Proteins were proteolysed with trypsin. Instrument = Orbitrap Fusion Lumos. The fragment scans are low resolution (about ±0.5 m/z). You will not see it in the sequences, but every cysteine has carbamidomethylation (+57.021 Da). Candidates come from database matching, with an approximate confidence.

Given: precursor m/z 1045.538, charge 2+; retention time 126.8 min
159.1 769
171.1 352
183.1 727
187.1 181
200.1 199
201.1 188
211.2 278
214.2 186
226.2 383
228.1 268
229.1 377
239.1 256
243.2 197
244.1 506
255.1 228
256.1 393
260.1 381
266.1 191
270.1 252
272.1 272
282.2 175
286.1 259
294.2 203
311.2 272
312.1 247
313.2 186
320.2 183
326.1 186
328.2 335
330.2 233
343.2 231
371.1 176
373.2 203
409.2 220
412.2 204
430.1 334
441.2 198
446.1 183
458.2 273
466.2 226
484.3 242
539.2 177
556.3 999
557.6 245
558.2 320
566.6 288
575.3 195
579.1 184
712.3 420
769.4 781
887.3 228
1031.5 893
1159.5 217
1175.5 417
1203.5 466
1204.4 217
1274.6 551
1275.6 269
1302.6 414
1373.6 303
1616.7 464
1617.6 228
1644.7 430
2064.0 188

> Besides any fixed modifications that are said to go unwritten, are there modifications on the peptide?
None to report.

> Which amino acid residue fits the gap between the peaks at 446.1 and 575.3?
The gap equals 129.2 and corresponds to glutamate (E), which has a residue mass of 129.0.

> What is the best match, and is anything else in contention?
NGRIDGVFGDTAVVNEWLK - 0.99

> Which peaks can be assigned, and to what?
  260.1 y(2)
  446.1 y(3)
  575.3 y(4)
  887.3 y(7)
  328.2 b(3)
  441.2 b(4)
  556.3 b(5)
  712.3 b(7)
  1031.5 b(10)
  566.6 b(11)^2
  1203.5 b(12)
  1302.6 b(13)
  1644.7 b(16)
  243.2 y(2)-NH3
  311.2 b(3)-NH3
  539.2 b(5)-NH3
  159.1 imm(W)
  1204.4 b(12) isotope

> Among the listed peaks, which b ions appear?
b3, b4, b5, b7, b10, b11, b12, b13 and b16.

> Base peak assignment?
The annotation at m/z 556.3 is b(5), which stands for the first 5 residues (NGRID), charge 1+.

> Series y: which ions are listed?
y2, y3, y4 and y7.